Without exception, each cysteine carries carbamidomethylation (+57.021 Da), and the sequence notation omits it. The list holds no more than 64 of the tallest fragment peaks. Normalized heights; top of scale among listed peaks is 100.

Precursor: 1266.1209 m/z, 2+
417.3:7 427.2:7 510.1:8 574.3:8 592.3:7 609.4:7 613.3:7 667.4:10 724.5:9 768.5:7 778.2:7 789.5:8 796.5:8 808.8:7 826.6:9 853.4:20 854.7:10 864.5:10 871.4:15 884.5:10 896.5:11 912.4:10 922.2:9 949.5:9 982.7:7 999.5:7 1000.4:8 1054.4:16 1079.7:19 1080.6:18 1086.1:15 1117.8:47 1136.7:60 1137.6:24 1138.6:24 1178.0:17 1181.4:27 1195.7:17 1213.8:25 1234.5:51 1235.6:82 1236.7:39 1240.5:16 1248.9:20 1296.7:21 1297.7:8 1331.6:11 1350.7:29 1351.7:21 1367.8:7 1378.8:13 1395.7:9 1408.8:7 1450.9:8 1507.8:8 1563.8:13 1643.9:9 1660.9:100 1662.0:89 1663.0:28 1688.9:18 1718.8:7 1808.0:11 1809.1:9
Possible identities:
1. TPVPS(fo)TLM(ox)PGGVDVGPSVESYELR | weak
2. TPVPST(fo)LM(ox)PGGVDVGPSVESYELR | very weak
3. T(fo)PVPSTLM(ox)PGGVDVGPSVESYELR | very weak
4. (fo)-TPVPSTLM(ox)PGGVDVGPSVESYELR | very weak
Too few site-determining ions to place the modification firmly.
Source protein: SWI/SNF chromatin-remodeling complex subunit SNF5 (SNF5, P18480)
Location: 732-755
Taxon: Saccharomyces cerevisiae
Observed mass: 2530.227 Da
Fragment assignments under the best match:
417.3: y3
667.4: y5
796.5: y6
982.7: y8
1079.7: y9
1136.7: y10
1235.6: y11
1350.7: y12
1563.8: y15
1660.9: y16
1808.0: y17
1117.8: y21 2+
724.5: b7
871.4: b8
1296.7: b13
1395.7: b14
1643.9: y16-NH3
853.4: b8-H2O
1718.8: b18-NH3
1367.8: a14
1137.6: y10 isotope
1236.7: y11 isotope
1297.7: b13 isotope
1351.7: y12 isotope
1662.0: y16 isotope
1809.1: y17 isotope

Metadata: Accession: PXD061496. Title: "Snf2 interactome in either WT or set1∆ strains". Species sampled: Saccharomyces cerevisiae. Experimental condition: material: Snf2-GFP affinity purification; extract: GFP nanobody pull-down, in-gel trypsin digest. The peptides come from proteins digested with trypsin. MS/MS acquired on Orbitrap Fusion. MS2 resolution: low (0.5 m/z tolerance).